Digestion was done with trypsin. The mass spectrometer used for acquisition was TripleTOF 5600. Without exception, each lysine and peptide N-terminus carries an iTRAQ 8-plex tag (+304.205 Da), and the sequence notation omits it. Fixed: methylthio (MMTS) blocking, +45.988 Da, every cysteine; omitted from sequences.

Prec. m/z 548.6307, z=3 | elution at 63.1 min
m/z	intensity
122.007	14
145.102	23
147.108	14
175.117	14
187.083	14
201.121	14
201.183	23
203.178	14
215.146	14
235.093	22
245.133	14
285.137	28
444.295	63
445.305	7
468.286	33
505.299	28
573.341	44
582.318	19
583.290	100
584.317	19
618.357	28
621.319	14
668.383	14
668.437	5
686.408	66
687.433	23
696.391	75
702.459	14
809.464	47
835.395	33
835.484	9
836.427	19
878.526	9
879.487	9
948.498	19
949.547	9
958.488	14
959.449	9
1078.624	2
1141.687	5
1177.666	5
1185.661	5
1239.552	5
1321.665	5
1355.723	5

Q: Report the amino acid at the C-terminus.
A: Arginine, symbol R.

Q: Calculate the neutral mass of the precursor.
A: 1642.870 Da, obtained as 3 × (m/z − 1.00728).

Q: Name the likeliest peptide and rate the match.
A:
1. YDLLCLEGLVR (0.99)

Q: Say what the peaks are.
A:
175.117  y1
444.295  y4
573.341  y5
668.383  a3
686.408  y6
696.391  b3
809.464  b4
948.498  y8

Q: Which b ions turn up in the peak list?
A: b3 and b4.

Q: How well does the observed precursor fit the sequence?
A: Error -1.6 ppm vs. calculated m/z 548.6316.